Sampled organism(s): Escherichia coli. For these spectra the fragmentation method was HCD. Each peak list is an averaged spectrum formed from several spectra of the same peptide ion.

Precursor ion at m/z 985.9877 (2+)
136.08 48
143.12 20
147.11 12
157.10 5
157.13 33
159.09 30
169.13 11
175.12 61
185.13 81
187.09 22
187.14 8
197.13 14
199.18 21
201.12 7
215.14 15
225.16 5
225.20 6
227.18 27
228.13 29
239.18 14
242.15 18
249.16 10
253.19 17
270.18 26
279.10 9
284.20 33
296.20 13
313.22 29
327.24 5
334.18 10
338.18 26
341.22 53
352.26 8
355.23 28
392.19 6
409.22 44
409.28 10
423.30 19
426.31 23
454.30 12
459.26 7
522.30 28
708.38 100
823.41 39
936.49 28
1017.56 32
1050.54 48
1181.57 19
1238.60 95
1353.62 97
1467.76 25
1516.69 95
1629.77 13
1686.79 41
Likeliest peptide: LAVGLYDGMN[+0.9840]LDWLAYR - almost certain, 99%
Modified residues: deamidation on N10
Theoretical neutral mass: 1969.9608 Da
Intensity explained: 49%
Bonds covered: 11 of 16
From protein: Tryptophanase (tnaA, P0A853)
Residues: 318-334
Protein's organism: Escherichia coli
Fragment ions: 708.38 [y5], 185.13 [b2], 175.12 [y1], 341.22 [b4], 136.08 [immonium Y], 409.22 [y3], 823.41 [y6], 157.13 [a2], 284.20 [b3], 159.09 [immonium W], 228.13 [AVG internal], 313.22 [a4], 522.30 [y4], 936.49 [y7], 338.18 [y2], 270.18 [VGL internal], 426.31 [a5], 454.30 [b5], 334.18 [GLY internal], 279.10 [YD internal], 392.19 [y3-NH3], 157.10 [VG internal]